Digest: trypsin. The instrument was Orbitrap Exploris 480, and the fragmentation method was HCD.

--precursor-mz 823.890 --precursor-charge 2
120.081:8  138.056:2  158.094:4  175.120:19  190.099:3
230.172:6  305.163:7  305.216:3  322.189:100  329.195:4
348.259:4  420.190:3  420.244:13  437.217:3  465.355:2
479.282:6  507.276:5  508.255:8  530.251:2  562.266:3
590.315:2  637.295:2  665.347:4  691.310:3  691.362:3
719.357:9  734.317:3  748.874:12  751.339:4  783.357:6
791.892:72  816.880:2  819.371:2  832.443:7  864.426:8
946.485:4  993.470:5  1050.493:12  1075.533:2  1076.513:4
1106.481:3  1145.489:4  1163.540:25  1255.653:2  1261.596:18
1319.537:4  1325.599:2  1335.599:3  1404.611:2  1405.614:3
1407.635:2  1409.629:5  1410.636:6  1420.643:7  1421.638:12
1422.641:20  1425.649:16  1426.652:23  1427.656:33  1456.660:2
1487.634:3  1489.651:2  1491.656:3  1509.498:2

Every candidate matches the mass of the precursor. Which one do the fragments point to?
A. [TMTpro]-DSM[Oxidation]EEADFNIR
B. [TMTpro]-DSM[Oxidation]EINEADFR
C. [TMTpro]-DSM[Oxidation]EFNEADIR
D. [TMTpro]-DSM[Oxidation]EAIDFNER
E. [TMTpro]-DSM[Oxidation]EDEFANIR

Select B ([TMTpro]-DSM[Oxidation]EINEADFR). Matched b and y fragment ions: 6 for A, 12 for B, 6 for C, 6 for D and 6 for E.

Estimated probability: 99%
Identified fragments: 322.189 = y2, 791.892 = prec-CH4SO 2+, 1163.540 = y10-CH4SO, 175.120 = y1, 1261.596 = b9-CH4SO, 420.244 = b1, 719.357 = b4-CH4SO, 508.255 = y4, 864.426 = y7, 120.081 = immonium F, 832.443 = b5-CH4SO, 305.163 = y2-NH3, 479.282 = a2, 783.357 = b4, 993.470 = y8, 507.276 = b2, 158.094 = y1-NH3, 946.485 = b6-CH4SO, 751.339 = y6, 1076.513 = y9-CH4SO, 420.190 = y3-NH3, 437.217 = y3, 305.216 = intact tag, 734.317 = y6-NH3, 637.295 = y5, 1325.599 = b9, 590.315 = b3-CH4SO, 1075.533 = b7-CH4SO